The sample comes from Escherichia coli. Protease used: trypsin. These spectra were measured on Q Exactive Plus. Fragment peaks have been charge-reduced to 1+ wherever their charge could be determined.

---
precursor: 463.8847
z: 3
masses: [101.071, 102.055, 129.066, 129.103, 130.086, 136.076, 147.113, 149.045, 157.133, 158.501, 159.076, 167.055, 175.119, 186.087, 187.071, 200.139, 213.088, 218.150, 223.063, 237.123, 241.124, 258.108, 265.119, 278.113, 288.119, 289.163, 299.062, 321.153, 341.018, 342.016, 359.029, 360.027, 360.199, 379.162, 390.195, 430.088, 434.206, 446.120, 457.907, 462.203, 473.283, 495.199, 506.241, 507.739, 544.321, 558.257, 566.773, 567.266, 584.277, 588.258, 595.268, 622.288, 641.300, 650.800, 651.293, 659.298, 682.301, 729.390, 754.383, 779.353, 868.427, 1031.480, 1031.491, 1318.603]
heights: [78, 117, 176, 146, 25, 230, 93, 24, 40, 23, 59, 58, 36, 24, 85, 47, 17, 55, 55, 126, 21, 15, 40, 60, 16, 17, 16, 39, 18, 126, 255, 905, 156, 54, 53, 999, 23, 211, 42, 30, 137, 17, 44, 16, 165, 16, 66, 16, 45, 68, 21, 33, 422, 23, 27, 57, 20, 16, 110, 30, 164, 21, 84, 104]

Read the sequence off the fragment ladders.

At charge 3+, a precursor m/z of 463.8847 gives a neutral mass of 1388.632 Da.

y series | from C-terminus | start H2O + H+ (19.018):
y1 147.113: +128.095 = K
y3 390.195: +243.082 = a gap that fits D + Q, or E + N, or G + W (order open)
y5 584.277: +194.082 = a gap that fits G + H (order open)
y6 641.300: +57.023 = G
y7 754.383: +113.083 = L/I
y8 868.427: +114.044 = N
y9 1031.491: +163.064 = Y
y? 1318.603: +287.112 = a gap that fits T + W (order open)
Taking the last y ion from MH+ leaves 71.04 = A

b-ion ladder, read starting at the N-terminus, from a single proton (1.007):
b? 129.066: +128.059 = a gap that fits Q, or A + G (order open)
b? 258.108: +129.042 = E

Given the precursor mass, the b ion at 129.066 and the y ion at 1318.603 break bonds that are 57.02 apart: G
Given the precursor mass, the b ion at 258.108 and the y ion at 1031.491 break bonds that are 101.05 apart: T

Together the steps give AGETYNLG<gap 194.082><gap 243.082>K, with each open stretch written as its mass. Each L may be isoleucine.

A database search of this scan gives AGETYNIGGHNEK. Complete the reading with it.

GH accounts for the 194.082 gap (calc. 194.080).
NE accounts for the 243.082 gap (calc. 243.086).
Whole peptide: calculated 1388.632 Da, measured 1388.632.

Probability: 99%
Fragment assignments:
* 101.071 = a2
* 102.055 = imm. E
* 129.066 = b2
* 129.103 = y1-H2O
* 130.086 = y1-NH3
* 136.076 = imm. Y
* 147.113 = y1
* 258.108 = b3
* 288.119 = int GET
* 321.153 = y6^2+
* 379.162 = int TYN
* 390.195 = y3
* 507.739 = y9-NH3^2+
* 558.257 = y10-NH3^2+
* 566.773 = y10^2+
* 584.277 = y5
* 622.288 = y11-H2O^2+
* 641.300 = y6
* 650.800 = y12-H2O^2+
* 651.293 = y12-NH3^2+
* 754.383 = y7
* 868.427 = y8
* 1031.491 = y9
* 1318.603 = y12